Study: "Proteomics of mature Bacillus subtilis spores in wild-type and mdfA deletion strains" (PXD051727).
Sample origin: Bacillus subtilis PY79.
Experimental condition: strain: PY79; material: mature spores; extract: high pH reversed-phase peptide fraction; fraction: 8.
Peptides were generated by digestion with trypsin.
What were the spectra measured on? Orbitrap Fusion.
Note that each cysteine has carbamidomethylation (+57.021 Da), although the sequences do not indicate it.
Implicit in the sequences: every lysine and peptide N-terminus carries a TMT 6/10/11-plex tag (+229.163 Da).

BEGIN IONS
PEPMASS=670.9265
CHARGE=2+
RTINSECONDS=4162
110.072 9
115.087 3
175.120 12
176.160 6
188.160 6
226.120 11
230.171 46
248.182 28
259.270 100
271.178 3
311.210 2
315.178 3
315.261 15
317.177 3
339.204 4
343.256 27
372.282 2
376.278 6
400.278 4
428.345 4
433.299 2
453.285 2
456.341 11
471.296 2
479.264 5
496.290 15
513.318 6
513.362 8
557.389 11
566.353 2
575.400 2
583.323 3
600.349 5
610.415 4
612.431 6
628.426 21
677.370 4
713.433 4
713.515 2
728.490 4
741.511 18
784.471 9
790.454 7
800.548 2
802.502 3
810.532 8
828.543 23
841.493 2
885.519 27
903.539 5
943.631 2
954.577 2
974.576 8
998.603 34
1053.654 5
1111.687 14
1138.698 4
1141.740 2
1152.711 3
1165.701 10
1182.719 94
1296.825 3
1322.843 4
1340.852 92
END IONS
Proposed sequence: LITALSPQIR
Probability correct: 99%
Modifications: only the fixed ones
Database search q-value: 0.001
From protein: Uncharacterized protein YhcM (yhcM, P54597)
Order not fixed by the main ion series: P7-Q8
Annotated peaks: [(175.120, "y1"), (230.171, "whole tag"), (271.178, "y2-NH3"), (315.261, "a1"), (339.204, "int PQI"), (343.256, "b1"), (428.345, "a2"), (456.341, "b2"), (496.290, "y4-NH3"), (513.318, "y4"), (557.389, "b3"), (583.323, "y5-NH3"), (600.349, "y5"), (610.415, "b4-H2O"), (628.426, "b4"), (713.433, "y6"), (713.515, "a5"), (741.511, "b5"), (784.471, "y7"), (800.548, "a6"), (810.532, "b6-H2O"), (828.543, "b6"), (885.519, "y8"), (998.603, "y9"), (1053.654, "b8"), (1340.852, "precursor")]